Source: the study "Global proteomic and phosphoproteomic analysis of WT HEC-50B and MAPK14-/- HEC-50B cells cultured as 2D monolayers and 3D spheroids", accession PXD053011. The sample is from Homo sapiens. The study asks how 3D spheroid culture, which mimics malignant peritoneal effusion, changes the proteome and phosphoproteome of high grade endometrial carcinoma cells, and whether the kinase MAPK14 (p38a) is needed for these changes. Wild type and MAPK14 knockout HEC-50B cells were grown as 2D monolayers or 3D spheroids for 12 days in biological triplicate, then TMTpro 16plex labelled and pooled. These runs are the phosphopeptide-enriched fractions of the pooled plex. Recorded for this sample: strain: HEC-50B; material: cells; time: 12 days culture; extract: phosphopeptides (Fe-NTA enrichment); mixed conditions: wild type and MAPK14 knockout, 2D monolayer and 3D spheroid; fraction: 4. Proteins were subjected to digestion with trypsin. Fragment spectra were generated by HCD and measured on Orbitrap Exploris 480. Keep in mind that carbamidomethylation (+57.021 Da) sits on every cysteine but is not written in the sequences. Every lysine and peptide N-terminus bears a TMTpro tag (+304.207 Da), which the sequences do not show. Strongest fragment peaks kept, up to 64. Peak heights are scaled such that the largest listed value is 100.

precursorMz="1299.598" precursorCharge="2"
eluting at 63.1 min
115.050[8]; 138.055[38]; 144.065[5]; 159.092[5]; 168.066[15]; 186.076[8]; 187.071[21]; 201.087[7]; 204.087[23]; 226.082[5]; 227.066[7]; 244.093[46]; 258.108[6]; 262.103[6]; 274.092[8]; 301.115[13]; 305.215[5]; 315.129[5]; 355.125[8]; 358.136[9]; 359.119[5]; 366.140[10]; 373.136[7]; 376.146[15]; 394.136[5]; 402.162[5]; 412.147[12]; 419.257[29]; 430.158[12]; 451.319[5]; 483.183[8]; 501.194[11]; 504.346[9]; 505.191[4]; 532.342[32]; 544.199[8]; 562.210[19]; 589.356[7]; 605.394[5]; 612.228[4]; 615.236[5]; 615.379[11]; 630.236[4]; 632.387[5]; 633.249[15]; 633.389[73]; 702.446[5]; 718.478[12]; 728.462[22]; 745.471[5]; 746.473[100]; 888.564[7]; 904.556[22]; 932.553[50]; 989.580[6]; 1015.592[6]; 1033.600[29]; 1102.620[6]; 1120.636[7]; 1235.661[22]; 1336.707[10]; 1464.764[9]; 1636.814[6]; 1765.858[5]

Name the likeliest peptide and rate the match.
NLTLWTSDTQGDEAEAGEGGEN (confidence 99%)

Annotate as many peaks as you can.
115.050 is y1-H2O+, 159.092 is imm W, 187.071 is int GE, 201.087 is int EA, 244.093 is y2-H2O+, 258.108 is int EAG, 262.103 is y2+, 301.115 is y3-H2O+, 305.215 is cleaved tag, 315.129 is int AGEG, 358.136 is y4-H2O+, 359.119 is y4-NH3+, 373.136 is int GDEA, 376.146 is y4+, 402.162 is int DTQG, 419.257 is b1+, 430.158 is int QGDE, 504.346 is a2+, 505.191 is y5+, 532.342 is b2+, 544.199 is y6-H2O+, 562.210 is y6+, 605.394 is a3+, 615.236 is y7-H2O+, 615.379 is b3-H2O+, 633.249 is y7+, 633.389 is b3+, 718.478 is a4+, 728.462 is b4-H2O+, 746.473 is b4+, 904.556 is a5+, 932.553 is b5+, 1015.592 is b6-H2O+, 1033.600 is b6+, 1102.620 is b7-H2O+, 1120.636 is b7+, 1235.661 is b8+, 1336.707 is b9+, 1464.764 is b10+, 1636.814 is b12+, 1765.858 is b13+

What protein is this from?
14-3-3 protein zeta/delta (YWHAZ, P63104), residues 224 to 245.